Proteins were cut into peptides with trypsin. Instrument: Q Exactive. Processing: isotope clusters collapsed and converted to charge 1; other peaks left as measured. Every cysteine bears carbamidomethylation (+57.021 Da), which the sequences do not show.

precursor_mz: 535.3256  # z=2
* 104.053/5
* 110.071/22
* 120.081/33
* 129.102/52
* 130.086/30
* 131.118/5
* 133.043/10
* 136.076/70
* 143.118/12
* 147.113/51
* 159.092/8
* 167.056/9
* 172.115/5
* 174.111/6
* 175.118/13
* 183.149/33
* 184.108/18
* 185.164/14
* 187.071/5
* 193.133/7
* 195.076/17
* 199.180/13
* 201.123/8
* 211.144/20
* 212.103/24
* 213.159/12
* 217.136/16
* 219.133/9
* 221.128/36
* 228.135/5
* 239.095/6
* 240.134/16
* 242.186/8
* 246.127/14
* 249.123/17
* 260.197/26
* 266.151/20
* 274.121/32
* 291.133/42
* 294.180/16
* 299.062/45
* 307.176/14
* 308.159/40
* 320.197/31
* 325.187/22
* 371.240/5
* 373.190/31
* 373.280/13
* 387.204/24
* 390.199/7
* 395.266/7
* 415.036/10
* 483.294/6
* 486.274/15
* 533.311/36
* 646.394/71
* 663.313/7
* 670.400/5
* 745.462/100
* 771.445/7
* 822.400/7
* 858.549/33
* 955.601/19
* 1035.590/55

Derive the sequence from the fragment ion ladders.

The precursor at m/z 535.3256, charge 2+, has a neutral mass of 1068.637 Da.

Here is the y series, read from the C-terminus and starting from water plus a proton (19.018):
y1 147.113: +128.095 = K
y2 260.197: +113.084 = L/I
y3 373.280: +113.083 = L/I
y4 533.311: +160.031 = C(+57.02)
y5 646.394: +113.083 = L/I
y6 745.462: +99.068 = V
y7 858.549: +113.087 = L/I
y8 955.601: +97.052 = P
From the last y ion to the whole peptide (MH+): 114.04 = N

Take a proton (1.007) as the start and read the b series from the N-terminus:
b2 212.103: +211.096 = possibly N + P (order not shown)
b3 325.187: +113.084 = L/I

NPLVICILK, calculated mass 1068.637 Da, is the peptide that was matched. These steps cannot tell L from I.

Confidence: high, 99%
What each peak is:
129.102 → y1-H2O
130.086 → y1-NH3
133.043 → imm. C(cam)
147.113 → y1
184.108 → a2
195.076 → b2-NH3
212.103 → b2
242.186 → y2-H2O
260.197 → y2
307.176 → b3-H2O
308.159 → b3-NH3
325.187 → b3
373.190 → internal-VIC
373.280 → y3
387.204 → internal-ICI
486.274 → internal-LVIC
533.311 → y4
646.394 → y5
745.462 → y6
858.549 → y7
955.601 → y8